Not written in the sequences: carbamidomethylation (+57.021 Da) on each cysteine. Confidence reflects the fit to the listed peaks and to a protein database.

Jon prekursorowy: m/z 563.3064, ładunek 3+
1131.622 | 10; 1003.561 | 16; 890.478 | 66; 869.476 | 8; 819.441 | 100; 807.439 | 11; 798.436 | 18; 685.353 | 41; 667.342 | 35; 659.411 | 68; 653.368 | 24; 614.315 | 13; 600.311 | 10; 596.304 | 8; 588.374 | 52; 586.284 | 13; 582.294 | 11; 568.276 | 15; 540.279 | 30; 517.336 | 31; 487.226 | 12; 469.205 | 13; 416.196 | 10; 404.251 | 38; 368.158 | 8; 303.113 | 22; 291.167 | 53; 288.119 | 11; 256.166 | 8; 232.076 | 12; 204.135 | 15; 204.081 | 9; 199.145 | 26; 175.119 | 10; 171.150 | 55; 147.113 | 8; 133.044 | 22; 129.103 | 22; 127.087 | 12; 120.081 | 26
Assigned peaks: y1-H2O 129.103, immonium C(cam) 133.044, y1 147.113, a2 171.150, b2 199.145, int(AC-CO) 204.081, y2 204.135, int(AC) 232.076, int(ALA) 256.166, int(TEG) 288.119, y3 291.167, int(ACA) 303.113, y4 404.251, int(ALAC) 416.196, y5 517.336, y6 588.374, b7-H2O 596.304, b7 614.315, y7 659.411, b8-H2O 667.342, b8 685.353, b9 798.436, y8 819.441, b10 869.476, y9 890.478, y10 1003.561, y12 1131.622
Call: VVTEGAGALACAALLSGK (prob. 99%)
Theoretical neutral mass: 1686.8975 Da
Explained intensity: 80%
Bond coverage: 13 of 17
Measured neutral mass: 1686.897 Da
Stretches of unproven order: T3-A6

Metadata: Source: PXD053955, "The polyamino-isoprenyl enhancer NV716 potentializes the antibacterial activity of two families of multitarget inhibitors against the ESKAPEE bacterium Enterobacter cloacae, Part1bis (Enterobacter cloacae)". Species of origin: Enterobacter cloacae. Recorded for this sample: strain: ATCC 23355; material: cell lysate; extract: streptavidin enrichment of click-labelled proteins. The proteins underwent trypsin digestion. These spectra were measured on Q Exactive Plus. Where isotope peaks gave a fragment's charge, it was converted to its singly charged m/z.